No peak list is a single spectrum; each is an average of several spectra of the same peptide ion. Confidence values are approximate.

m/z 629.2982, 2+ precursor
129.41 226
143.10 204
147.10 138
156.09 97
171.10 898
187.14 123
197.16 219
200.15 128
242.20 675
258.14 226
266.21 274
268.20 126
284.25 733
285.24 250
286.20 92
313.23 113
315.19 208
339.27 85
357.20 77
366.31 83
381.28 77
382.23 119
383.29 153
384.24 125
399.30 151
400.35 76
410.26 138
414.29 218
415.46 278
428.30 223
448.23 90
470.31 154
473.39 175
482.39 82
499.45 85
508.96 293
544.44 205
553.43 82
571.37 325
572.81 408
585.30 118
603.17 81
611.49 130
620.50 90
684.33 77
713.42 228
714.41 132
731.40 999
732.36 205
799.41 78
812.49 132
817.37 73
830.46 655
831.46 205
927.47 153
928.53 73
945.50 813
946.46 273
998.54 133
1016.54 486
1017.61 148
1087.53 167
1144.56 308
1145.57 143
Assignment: LGAADVC(cam)TADHK
Est. probability: 99%
Chemical formula: C51H84N16O19S
Share of listed intensity explained: 75%
Bond coverage: 11 of 11
Annotated peaks:
- y1, 147.10
- y2, 284.25
- y3, 399.30
- y4, 470.31
- y5, 571.37
- y6, 731.40
- y6²⁺, 366.31
- y7, 830.46
- y8, 945.50
- y8²⁺, 473.39
- y9, 1016.54
- y9²⁺, 508.96
- y10, 1087.53
- y10²⁺, 544.44
- y11, 1144.56
- y11²⁺, 572.81
- b2, 171.10
- b3, 242.20
- b4, 313.23
- b5, 428.30
- y2-H2O, 266.21
- y3-H2O, 381.28
- y3-NH3, 382.23
- y6-H2O, 713.42
- y6-H2O²⁺, 357.20
- y7-H2O, 812.49
- y8-H2O, 927.47
- y9-H2O, 998.54
- b5-H2O, 410.26
- a2, 143.10
- parent-H2O²⁺, 620.50
- y6-H2O isotope, 714.41
- y6 isotope, 732.36
- y7 isotope, 831.46
- y8 isotope, 946.46
- y9 isotope, 1017.61
- y11 isotope, 1145.57

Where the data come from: The sample was sourced from Zea mays. Precursor fragmentation: HCD. MS2 resolution: low (0.5 m/z tolerance).